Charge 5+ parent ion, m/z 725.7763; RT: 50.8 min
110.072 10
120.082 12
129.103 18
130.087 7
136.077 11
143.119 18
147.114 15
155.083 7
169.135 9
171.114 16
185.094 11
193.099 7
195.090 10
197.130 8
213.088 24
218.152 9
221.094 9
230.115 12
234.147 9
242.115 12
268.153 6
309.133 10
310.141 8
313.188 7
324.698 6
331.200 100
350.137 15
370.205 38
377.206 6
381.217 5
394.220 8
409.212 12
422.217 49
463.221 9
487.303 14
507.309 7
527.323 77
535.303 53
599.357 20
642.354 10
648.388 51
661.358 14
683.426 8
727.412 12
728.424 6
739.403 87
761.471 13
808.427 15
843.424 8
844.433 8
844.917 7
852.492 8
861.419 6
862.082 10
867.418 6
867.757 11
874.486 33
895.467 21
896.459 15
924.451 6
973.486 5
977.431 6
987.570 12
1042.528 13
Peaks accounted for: y1 (147.114), y2 (234.147), y3 (331.200), y5 (527.323), y6 (642.354), y7 (739.403), y7^2 (370.205), y8 (852.492), y15^2 (843.424), y1-H2O (129.103), y1-NH3 (130.087), y3-H2O (313.188), b2-H2O (197.130), internal PGS (242.115), internal PDP (310.141), internal PVPS (381.217), internal PDPV (409.212), immonium H (110.072)
Top candidate: TLPEQHLQELRNRVAPGSPC[Carbamidomethyl]M[Oxidation]LTQLPDPVPSK (0.90)
Molecular formula: C156H258N46O49S2
Monoisotopic mass: 3623.8552 Da
Error: -2.8 ppm
Intensity explained: 41%
Bonds covered: 8 of 31
Source protein: tRNA wybutosine-synthesizing protein 2 homolog (TRMT12, Q53H54)
Residues: 65-96
Taxon: Homo sapiens
Measured neutral mass: 3623.845 Da

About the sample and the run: Organism(s): Homo sapiens. Frag. method: HCD.